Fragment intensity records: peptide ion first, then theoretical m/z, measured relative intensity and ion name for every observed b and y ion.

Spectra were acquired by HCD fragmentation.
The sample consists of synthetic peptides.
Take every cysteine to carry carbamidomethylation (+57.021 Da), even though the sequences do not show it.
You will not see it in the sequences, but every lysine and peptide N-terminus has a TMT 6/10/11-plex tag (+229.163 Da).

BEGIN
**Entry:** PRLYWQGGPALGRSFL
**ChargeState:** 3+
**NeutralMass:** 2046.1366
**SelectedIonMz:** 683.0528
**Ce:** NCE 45
m/z (Th)  rel_int   ion
594.33    100       b8(2+)
242.17    50        b2(2+)
974.54    50        y10
763.45    46        y7
692.41    41        y6
759.47    36        b4
678.37    29        b10(2+)
860.50    29        y8
565.82    28        b7(2+)
537.31    27        b6(2+)
380.24    21        b4(2+)
473.28    21        b5(2+)
483.32    21        b2
1187.65   20        b8
642.86    19        b9(2+)
945.55    19        b5
279.17    17        y2
1102.60   17        y11
132.10    11        y1
596.41    10        b3
522.30    9         y4
1073.61   8         b6
298.71    7         b3(2+)
1130.63   7         b7
1288.68   7         y12
END

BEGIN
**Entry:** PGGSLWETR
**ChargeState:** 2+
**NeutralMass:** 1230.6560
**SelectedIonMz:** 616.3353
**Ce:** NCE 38
m/z (Th)  rel_int   ion
276.17    100       y2
641.38    51        b5
175.12    48        y1
956.50    28        b7
528.30    26        b4
827.46    25        b6
905.45    10        y8
441.27    6         b3
591.29    6         y4
848.43    5         y7
384.24    4         b2
405.21    3         y3
704.37    3         y5
791.40    2         y6
327.22    1         b1
END

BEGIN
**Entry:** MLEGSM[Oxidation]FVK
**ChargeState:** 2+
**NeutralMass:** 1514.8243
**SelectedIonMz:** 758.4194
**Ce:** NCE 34
m/z (Th)  rel_int   ion
376.28    100       y1
361.21    94        b1
603.34    68        b3
474.29    53        b2
622.41    28        y3
747.39    27        b5
475.34    24        y2
660.36    17        b4
913.50    12        y6
1140.56   8         b8
1042.54   7         y7
1041.49   6         b7
1155.63   6         y8
894.43    5         b6
856.48    4         y5
END